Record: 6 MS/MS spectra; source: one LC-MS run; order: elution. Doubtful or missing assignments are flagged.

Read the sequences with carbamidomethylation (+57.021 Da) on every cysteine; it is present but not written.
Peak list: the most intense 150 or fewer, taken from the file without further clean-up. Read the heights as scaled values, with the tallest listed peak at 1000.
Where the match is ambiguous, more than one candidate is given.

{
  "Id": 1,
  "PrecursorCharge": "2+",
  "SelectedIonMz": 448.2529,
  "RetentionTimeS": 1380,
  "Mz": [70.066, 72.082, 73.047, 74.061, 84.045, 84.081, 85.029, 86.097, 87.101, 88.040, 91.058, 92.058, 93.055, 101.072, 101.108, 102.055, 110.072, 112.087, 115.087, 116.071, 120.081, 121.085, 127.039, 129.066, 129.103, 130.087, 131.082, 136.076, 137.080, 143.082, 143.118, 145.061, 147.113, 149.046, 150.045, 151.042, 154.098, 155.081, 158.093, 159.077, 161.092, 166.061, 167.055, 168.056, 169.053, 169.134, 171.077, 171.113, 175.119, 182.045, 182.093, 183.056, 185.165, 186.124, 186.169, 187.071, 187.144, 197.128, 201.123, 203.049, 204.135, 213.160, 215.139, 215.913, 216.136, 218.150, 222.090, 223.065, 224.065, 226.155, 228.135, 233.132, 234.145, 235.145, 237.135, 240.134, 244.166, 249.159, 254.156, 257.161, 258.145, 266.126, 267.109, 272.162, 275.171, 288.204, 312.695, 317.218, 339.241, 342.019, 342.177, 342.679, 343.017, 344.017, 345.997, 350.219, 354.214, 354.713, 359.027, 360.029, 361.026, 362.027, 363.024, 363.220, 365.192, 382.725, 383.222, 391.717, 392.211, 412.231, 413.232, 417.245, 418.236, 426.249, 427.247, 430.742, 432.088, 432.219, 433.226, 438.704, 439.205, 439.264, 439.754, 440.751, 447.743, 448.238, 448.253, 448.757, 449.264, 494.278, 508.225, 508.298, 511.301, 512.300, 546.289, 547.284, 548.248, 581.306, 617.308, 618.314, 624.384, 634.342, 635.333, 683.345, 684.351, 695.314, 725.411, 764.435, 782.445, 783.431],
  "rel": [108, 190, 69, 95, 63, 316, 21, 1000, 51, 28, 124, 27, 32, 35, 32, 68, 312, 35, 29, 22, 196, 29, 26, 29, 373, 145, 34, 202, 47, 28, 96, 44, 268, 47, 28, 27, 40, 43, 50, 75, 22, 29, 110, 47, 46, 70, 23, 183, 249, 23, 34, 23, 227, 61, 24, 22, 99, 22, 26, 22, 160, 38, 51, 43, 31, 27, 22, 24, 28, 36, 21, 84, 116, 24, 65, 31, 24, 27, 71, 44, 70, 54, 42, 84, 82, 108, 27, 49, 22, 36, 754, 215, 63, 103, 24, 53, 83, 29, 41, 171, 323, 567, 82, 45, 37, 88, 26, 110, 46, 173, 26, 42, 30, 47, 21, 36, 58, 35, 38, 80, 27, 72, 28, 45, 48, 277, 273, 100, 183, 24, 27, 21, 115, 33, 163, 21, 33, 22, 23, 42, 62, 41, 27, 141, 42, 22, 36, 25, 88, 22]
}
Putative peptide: LVHEEIR
Confidence: 90%
Molecular formula: C39H66N12O12
Theoretical neutral mass: 894.4923 Da
Matched intensity: 33%
Backbone bonds with an ion: 5 of 6
Protein's organism: Ectocarpus siliculosus
Annotated peaks: 175.119 is y1+; 288.204 is y2+; 417.245 is y3+; 546.289 is y4+; 683.345 is y5+; 342.177 is y5++; 213.160 is b2+; 350.219 is b3+; 240.134 is b4++; 158.093 is y1-NH3+; 185.165 is a2+; 448.253 is prec++; 72.082 is immonium V; 84.045 is immonium E-H2O; 86.097 is immonium L/I; 102.055 is immonium E; 110.072 is immonium H; 112.087 is immonium R-NH3; 87.101 is immonium L/I M+1; 186.169 is a2+ M+1; 342.679 is y5++ M+1; 448.757 is prec++ M+1; 684.351 is y5+ M+1
Another precursor seems to contribute: LGTLVHQK, 2+, precursor 448.27. Ions: 147.113 is y1+; 171.113 is b2+; 272.162 is b3+; 275.171 is y2+; 412.231 is y3+; 511.301 is y4+; 624.384 is y5+

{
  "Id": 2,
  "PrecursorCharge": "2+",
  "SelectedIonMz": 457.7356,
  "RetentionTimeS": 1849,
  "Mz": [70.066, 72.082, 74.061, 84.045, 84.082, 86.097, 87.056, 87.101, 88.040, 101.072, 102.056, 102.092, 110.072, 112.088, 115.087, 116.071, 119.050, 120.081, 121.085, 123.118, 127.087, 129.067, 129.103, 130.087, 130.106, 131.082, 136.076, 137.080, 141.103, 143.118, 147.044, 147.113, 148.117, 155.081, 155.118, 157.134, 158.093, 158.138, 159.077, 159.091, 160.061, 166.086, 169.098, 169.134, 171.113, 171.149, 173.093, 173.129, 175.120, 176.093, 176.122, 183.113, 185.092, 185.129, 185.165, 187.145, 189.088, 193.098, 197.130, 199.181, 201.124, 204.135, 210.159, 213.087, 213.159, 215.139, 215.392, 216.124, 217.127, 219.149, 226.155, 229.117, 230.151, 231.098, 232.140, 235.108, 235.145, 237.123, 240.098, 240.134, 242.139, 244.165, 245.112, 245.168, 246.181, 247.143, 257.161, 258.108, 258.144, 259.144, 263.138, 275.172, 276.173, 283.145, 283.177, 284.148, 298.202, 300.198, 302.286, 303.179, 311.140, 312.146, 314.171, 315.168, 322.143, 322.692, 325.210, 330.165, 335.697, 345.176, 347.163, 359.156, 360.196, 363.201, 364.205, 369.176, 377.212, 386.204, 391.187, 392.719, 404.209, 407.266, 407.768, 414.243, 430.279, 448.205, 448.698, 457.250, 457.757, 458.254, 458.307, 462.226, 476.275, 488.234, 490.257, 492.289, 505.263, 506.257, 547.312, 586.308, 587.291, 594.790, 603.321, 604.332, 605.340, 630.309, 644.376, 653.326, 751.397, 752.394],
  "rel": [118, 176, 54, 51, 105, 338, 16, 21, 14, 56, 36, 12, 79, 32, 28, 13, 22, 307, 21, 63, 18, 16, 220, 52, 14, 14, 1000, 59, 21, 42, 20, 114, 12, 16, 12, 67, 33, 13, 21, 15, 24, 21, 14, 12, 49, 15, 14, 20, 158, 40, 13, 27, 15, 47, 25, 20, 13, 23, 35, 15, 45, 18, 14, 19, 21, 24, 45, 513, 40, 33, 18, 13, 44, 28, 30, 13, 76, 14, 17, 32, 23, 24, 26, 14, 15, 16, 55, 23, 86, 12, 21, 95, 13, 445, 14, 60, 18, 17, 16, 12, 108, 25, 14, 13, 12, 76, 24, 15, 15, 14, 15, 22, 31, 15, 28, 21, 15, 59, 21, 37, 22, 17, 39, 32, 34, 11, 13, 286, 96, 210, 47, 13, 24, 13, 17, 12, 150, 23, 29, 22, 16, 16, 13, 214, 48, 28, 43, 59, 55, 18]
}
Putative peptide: YFVTEQK
Confidence: 95%
Molecular formula: C43H63N9O13
Theoretical neutral mass: 913.4545 Da
Matched intensity: 49%
Backbone bonds with an ion: 5 of 6
Protein's organism: Ectocarpus siliculosus
Annotated peaks: 147.113 is y1+; 275.172 is y2+; 505.263 is y4+; 604.332 is y5+; 751.397 is y6+; 311.140 is b2+; 129.103 is y1-H2O+; 130.087 is y1-NH3+; 257.161 is y2-H2O+; 258.144 is y2-NH3+; 386.204 is y3-H2O+; 488.234 is y4-NH3+; 283.145 is a2+; 173.129 is internal VT-CO; 183.113 is internal VT-H2O; 201.124 is internal VT; 213.087 is internal TE-H2O; 219.149 is internal FV-CO; 231.098 is internal TE; 240.098 is internal EQ-H2O; 247.143 is internal FV; 258.108 is internal EQ; 330.165 is internal VTE; 359.156 is internal TEQ; 72.082 is immonium V; 74.061 is immonium T; 84.045 is immonium E-H2O; 84.082 is immonium K-NH3; 101.072 is immonium Q; 102.056 is immonium E; 120.081 is immonium F; 136.076 is immonium Y; 121.085 is immonium F M+1; 130.106 is y1-H2O+ M+1; 137.080 is immonium Y M+1; 148.117 is y1+ M+1; 276.173 is y2+ M+1; 284.148 is a2+ M+1; 312.146 is b2+ M+1; 605.340 is y5+ M+1; 752.394 is y6+ M+1

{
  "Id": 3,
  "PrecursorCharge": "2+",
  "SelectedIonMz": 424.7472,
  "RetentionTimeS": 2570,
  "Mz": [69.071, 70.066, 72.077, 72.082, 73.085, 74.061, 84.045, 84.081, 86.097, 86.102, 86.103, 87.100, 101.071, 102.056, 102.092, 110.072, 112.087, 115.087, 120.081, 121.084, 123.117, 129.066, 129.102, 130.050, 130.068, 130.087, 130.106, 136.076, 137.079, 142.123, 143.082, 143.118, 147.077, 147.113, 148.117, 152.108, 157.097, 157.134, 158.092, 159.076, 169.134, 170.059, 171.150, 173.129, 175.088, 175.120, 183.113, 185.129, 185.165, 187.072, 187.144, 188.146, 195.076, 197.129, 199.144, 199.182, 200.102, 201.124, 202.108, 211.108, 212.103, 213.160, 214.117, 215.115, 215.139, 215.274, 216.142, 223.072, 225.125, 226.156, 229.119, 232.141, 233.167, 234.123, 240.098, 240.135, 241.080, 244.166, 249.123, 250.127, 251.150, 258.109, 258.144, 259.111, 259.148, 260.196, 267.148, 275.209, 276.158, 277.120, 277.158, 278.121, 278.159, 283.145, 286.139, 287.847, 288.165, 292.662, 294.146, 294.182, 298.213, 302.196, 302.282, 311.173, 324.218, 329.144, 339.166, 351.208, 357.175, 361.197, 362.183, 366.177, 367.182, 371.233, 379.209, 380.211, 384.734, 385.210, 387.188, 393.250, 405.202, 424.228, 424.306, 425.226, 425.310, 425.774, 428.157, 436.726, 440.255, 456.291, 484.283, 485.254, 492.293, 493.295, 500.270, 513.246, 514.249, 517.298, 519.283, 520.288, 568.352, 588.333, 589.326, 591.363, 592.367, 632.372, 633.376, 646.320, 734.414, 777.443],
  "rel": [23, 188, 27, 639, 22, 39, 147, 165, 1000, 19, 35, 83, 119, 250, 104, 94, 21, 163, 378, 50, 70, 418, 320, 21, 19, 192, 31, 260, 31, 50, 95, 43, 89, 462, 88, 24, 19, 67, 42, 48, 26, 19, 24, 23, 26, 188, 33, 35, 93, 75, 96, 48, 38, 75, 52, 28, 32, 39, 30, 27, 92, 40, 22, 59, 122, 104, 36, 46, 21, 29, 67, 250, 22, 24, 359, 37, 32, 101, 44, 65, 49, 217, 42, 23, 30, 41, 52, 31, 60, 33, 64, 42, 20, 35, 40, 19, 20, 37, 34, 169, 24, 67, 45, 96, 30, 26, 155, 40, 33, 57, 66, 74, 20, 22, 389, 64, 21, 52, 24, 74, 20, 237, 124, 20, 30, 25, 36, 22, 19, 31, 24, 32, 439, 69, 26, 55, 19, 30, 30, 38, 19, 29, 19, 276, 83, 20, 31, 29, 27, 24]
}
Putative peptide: AGEVVVFK
Confidence: 75%
Annotated peaks: 147.113 is y1+; 294.182 is y2+; 393.250 is y3+; 129.066 is b2+; 258.109 is b3+; 357.175 is b4+; 129.102 is y1-H2O+; 130.087 is y1-NH3+; 277.158 is y2-NH3+; 240.098 is b3-H2O+; 339.166 is b4-H2O+; 101.071 is a2+; 286.139 is internal GEV; 298.213 is internal VVV; 385.210 is internal GEVV; 72.082 is immonium V; 84.045 is immonium E-H2O; 84.081 is immonium K-NH3; 102.056 is immonium E; 120.081 is immonium F; 73.085 is immonium V M+1; 121.084 is immonium F M+1; 130.068 is b2+ M+1; 148.117 is y1+ M+1; 259.111 is b3+ M+1; 278.159 is y2-NH3+ M+1

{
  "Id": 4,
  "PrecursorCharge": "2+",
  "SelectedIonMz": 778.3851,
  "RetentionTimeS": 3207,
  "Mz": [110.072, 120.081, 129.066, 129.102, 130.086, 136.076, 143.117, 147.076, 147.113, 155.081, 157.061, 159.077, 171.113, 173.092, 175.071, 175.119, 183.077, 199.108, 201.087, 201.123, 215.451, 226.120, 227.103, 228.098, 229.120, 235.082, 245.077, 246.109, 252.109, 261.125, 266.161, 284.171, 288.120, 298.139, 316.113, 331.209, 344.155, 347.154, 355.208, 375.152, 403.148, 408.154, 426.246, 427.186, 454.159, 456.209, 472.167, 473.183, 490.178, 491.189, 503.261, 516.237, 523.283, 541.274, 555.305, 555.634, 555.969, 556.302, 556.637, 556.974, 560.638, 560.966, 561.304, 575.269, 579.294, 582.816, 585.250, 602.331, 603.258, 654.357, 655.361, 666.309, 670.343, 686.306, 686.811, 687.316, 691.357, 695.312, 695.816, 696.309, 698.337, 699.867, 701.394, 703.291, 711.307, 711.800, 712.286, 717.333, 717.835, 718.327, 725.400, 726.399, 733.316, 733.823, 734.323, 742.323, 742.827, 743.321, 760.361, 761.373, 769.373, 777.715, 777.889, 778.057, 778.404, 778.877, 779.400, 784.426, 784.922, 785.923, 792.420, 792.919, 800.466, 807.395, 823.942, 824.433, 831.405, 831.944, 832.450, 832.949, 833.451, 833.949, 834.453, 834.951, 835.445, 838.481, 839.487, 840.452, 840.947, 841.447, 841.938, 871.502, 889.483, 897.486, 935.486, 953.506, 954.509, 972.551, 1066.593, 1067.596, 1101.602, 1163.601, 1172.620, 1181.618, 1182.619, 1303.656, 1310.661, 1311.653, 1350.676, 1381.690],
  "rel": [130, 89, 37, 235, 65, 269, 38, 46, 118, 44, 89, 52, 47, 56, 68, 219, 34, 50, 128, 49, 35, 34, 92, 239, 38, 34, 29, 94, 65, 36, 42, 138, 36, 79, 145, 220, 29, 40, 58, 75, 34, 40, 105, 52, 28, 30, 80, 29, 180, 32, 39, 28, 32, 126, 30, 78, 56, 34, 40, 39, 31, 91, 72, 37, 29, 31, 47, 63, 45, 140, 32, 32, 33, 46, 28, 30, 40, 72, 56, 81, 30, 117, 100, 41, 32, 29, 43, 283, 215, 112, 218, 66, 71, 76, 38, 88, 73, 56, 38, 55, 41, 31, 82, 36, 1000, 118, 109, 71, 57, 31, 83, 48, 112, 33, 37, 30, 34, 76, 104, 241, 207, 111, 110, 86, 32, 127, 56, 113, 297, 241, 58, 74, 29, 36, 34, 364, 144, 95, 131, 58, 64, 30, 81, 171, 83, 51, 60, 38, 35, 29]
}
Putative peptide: unknown

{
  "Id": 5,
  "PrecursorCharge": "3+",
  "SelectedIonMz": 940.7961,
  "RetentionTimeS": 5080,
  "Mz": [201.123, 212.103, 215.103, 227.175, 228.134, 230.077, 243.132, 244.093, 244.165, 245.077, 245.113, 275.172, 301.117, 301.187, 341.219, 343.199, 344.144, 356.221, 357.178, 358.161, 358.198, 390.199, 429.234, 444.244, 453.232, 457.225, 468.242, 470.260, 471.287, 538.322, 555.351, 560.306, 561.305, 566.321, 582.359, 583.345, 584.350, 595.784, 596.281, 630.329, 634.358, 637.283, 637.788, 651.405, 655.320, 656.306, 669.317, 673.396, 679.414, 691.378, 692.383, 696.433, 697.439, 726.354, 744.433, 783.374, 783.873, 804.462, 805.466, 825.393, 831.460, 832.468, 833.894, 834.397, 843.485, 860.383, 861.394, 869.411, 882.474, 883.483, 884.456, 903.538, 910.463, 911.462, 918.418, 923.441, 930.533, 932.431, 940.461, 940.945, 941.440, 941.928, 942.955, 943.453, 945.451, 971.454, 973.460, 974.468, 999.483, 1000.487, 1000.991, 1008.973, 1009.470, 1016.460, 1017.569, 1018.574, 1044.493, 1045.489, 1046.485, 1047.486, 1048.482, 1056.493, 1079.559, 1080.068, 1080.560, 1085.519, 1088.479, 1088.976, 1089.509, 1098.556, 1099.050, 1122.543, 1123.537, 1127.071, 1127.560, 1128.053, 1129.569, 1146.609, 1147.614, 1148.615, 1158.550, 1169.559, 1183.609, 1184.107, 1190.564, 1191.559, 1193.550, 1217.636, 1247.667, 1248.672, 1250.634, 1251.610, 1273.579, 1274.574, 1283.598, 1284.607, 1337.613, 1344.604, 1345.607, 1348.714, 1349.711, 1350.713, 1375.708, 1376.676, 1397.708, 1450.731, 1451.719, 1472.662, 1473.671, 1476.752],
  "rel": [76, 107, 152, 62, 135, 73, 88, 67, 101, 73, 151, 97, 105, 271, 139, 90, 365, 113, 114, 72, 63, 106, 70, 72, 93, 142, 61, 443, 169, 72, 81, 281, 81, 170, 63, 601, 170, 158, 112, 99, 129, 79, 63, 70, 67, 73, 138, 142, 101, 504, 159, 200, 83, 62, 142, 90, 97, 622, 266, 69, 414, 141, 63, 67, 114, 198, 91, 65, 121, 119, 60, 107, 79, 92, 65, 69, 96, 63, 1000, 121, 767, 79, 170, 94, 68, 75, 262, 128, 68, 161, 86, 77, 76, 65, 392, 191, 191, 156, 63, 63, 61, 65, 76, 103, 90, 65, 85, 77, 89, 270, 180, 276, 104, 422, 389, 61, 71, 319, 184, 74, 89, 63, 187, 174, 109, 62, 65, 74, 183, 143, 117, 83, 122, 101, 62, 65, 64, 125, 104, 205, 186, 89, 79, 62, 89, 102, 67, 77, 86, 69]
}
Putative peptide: unidentified

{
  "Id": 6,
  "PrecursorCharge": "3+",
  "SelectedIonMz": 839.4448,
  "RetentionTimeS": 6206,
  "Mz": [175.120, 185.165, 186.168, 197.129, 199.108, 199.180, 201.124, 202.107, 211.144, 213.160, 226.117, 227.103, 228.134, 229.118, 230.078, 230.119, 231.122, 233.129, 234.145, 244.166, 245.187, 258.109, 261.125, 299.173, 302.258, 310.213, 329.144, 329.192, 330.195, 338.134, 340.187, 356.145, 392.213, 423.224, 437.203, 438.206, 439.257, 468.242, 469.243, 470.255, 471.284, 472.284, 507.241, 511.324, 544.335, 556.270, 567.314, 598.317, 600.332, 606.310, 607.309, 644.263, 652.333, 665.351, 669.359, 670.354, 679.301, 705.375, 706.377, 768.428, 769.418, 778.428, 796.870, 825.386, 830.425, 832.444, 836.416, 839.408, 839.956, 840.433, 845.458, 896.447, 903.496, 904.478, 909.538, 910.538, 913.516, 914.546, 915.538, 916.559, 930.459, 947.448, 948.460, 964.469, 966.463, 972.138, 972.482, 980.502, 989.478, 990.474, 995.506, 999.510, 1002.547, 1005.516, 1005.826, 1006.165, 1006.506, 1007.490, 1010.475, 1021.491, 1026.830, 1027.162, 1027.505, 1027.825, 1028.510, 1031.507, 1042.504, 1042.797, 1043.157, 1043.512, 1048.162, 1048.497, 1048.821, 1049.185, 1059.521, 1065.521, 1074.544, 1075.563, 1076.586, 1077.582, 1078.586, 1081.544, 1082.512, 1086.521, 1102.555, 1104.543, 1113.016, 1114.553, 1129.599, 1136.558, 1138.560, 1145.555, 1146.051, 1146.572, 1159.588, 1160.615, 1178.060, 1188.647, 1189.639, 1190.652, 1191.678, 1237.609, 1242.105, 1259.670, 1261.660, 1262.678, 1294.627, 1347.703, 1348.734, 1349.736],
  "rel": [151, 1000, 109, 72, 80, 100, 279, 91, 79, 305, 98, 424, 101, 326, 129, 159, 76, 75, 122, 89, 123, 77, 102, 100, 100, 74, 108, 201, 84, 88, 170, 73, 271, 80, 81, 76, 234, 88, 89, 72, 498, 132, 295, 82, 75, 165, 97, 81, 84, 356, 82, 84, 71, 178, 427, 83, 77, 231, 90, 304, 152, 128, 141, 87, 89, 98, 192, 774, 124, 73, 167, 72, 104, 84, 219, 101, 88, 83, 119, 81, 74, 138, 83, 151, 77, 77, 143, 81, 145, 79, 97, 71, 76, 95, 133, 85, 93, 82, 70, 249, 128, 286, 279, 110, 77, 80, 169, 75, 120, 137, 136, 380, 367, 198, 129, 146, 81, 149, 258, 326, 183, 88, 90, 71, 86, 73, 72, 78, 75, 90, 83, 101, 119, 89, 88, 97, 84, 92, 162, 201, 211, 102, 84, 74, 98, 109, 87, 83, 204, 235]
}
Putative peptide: unassigned
Seems to contain ions of: VINDNFGIKEALM[Oxidation]TTVHAM[Oxidation]TATQMVVDGTSK, 4+, precursor 839.42. Ions: 213.160 is b2+; 234.145 is y2+; 392.213 is y4+; 507.241 is y5+; 556.270 is b5+; 606.310 is y6+; 705.375 is y7+; 836.416 is y8+; 1065.521 is y10+; 1136.558 is y11+; 1237.609 is y12+

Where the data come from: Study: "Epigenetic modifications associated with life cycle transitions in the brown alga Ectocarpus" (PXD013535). The sample derives from Ectocarpus siliculosus. Sample details: strain: Ec32; material: histones from isolated nuclei; extract: acid-extracted histones, SDS-PAGE gel band, protease digest. Protease: trypsin. Precursors were fragmented using HCD; instrument: Q Exactive HF-X.